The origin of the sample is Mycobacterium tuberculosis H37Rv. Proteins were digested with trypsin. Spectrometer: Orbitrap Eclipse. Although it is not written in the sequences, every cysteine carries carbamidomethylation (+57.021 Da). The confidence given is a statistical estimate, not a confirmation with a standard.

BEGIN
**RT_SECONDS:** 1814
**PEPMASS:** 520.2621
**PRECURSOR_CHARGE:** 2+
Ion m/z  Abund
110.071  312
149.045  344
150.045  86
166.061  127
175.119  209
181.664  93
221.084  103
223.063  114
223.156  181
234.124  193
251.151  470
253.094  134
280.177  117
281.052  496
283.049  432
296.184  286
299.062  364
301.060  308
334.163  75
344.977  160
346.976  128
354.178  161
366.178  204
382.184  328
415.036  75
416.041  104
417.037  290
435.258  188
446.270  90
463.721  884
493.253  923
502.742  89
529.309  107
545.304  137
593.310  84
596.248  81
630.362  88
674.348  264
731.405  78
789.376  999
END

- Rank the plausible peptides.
  1) LHDELQER, probability 0.99

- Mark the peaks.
  m/z 175.12: y1
m/z 545.30: y4
m/z 674.35: y5
m/z 789.38: y6
m/z 463.72: y7^2
m/z 251.15: b2
m/z 366.18: b3
m/z 223.16: a2
m/z 110.07: Imm-H

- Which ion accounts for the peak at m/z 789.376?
  Assignment for m/z 789.376: y6, i.e. the last 6 residues (DELQER), charge 1+.